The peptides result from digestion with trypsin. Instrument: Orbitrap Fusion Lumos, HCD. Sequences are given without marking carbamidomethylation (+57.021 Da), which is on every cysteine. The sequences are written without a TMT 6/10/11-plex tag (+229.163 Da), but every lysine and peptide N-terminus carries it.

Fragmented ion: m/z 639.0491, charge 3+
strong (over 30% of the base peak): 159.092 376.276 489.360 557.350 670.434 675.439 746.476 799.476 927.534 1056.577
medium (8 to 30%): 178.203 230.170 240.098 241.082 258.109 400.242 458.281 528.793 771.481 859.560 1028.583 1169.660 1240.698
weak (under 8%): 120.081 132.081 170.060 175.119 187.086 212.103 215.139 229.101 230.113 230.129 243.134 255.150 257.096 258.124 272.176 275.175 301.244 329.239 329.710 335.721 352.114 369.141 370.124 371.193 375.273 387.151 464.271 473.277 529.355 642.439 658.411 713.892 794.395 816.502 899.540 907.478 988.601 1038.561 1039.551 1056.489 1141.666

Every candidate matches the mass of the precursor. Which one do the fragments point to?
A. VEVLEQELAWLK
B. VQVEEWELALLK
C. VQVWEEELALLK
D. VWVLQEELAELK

Option A.

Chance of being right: 0.99
Assigned peaks: 159.092: imm W, 215.139: internal-LE-CO, 230.113: internal-EQ-CO, 230.129: internal-AW-CO, 230.170: tag ion, 240.098: internal-EQ-H2O, 243.134: internal-LE, 258.109: internal-EQ, 258.124: internal-AW, 301.244: a1+, 329.239: b1+, 329.710: y3-NH3++, 369.141: internal-EQE-H2O, 371.193: internal-LEQ, 376.276: y1+, 387.151: internal-EQE, 458.281: b2+, 489.360: y2+, 529.355: a3+, 557.350: b3+, 642.439: a4+, 658.411: y3-NH3+, 670.434: b4+, 675.439: y3+, 746.476: y4+, 771.481: a5+, 799.476: b5+, 859.560: y5+, 899.540: a6+, 927.534: b6+, 988.601: y6+, 1028.583: a7+, 1038.561: b7-H2O+, 1039.551: b7-NH3+, 1056.577: b7+, 1141.666: a8+, 1169.660: b8+, 1240.698: b9+